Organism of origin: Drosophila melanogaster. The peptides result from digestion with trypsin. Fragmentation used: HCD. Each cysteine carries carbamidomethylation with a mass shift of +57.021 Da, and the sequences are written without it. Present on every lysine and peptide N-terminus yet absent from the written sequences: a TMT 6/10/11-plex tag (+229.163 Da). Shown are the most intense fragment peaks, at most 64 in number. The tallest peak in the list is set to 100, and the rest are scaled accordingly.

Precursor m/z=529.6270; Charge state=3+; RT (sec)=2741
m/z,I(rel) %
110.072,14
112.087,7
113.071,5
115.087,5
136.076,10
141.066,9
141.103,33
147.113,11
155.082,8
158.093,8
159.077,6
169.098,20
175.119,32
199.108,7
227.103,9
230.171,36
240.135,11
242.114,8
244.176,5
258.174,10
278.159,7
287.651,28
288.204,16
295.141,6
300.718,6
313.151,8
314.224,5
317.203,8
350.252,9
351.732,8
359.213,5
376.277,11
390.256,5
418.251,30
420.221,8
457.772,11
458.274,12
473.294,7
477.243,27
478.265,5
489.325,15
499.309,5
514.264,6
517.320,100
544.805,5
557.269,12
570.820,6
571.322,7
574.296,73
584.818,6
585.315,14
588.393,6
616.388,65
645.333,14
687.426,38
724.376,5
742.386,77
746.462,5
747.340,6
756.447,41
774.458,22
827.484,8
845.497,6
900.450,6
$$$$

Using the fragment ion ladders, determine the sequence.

The precursor at m/z 529.6270 with charge 3+ has a neutral mass of 1585.859 Da.

y series read C-terminus first; origin at water plus a proton (19.018):
y1 175.119: +156.101 = R
y ion 420.221: +245.102 = tentatively M + N, order unknown
y ion 477.243: +57.022 = G
y ion 574.296: +97.053 = P
y ion 645.333: +71.037 = A
y ion 742.386: +97.053 = P
y ion 900.450: +158.064 = tentatively A + S, or G + T, order unknown
Last y ion to whole peptide (MH+): 686.42 = residues left unassigned

b series, read from the N-terminus, starting from a proton (1.007):
b1 317.203: +316.196 = S with the terminal +229.16
b2 418.251: +101.048 = T
b3 517.320: +99.069 = V
b4 616.388: +99.068 = V
b5 687.426: +71.038 = A
b6 774.458: +87.032 = S
b7 845.497: +71.039 = A

Reading, N- to C-terminus: STVVASAPAPG(245.102 Da)R (unresolved stretches are given as masses).

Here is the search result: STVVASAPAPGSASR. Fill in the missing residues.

Gap 245.102 -> SAS (245.101)
Total: 1585.863 Da calculated, 1585.859 Da from the precursor.

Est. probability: 99%
Ion assignments: 112.087 [imm(R-NH3)], 141.066 [AS-H2O internal], 141.103 [AP-CO internal], 155.082 [PG internal], 158.093 [y1-NH3], 159.077 [AS internal], 169.098 [AP internal], 175.119 [y1], 230.171 [whole tag], 240.135 [APA internal], 242.114 [PGS internal], 287.651 [y6++], 313.151 [APGS internal], 317.203 [b1], 390.256 [a2], 418.251 [b2], 420.221 [y4], 477.243 [y5], 489.325 [a3], 499.309 [b3-H2O], 517.320 [b3], 557.269 [y6-NH3], 574.296 [y6], 585.315 [y13++], 588.393 [a4], 616.388 [b4], 645.333 [y7], 687.426 [b5], 724.376 [y8-H2O], 742.386 [y8], 746.462 [a6], 756.447 [b6-H2O], 774.458 [b6], 827.484 [b7-H2O], 845.497 [b7], 900.450 [y10]